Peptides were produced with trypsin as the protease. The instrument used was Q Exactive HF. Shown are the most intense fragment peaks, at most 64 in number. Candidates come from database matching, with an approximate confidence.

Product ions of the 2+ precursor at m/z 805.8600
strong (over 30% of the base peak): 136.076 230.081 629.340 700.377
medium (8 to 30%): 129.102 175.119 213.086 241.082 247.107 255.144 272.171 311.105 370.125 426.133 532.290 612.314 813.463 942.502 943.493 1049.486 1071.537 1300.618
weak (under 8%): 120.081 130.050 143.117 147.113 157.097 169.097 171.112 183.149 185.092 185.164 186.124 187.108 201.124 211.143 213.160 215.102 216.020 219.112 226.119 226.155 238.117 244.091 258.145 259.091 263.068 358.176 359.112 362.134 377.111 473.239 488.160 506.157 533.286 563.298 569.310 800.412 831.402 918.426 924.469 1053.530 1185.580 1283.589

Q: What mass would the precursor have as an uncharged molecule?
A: 1609.705 Da. Working: subtract the proton mass 1.00728 from the m/z, then multiply by 2.

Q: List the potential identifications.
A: YM(ox)DNEEIAPPYPR
Estimated probability: 99%

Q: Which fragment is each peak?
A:
Imm-Y: 136.076
internal AP: 169.097
y1: 175.119
internal EE-H2O: 241.082
internal NE: 244.091
b2-CH4SO: 247.107
y2-NH3: 255.144
internal EE: 259.091
internal M(ox)D: 263.068
y2: 272.171
b2: 311.105
internal PPY: 358.176
b3-CH4SO: 362.134
internal M(ox)DN: 377.111
b3: 426.133
internal DNEE: 488.160
internal M(ox)DNE: 506.157
y4: 532.290
y5-NH3: 612.314
y5: 629.340
y6: 700.377
y7: 813.463
y8: 942.502
y9-H2O: 1053.530
y9: 1071.537
y10: 1185.580
y11-NH3: 1283.589
y11: 1300.618

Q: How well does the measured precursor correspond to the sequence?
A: Referenced to the computed m/z of 805.8614, the error is -1.7 ppm.

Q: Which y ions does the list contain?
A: y1, y2, y4, y5, y6, y7, y8, y9, y10 and y11.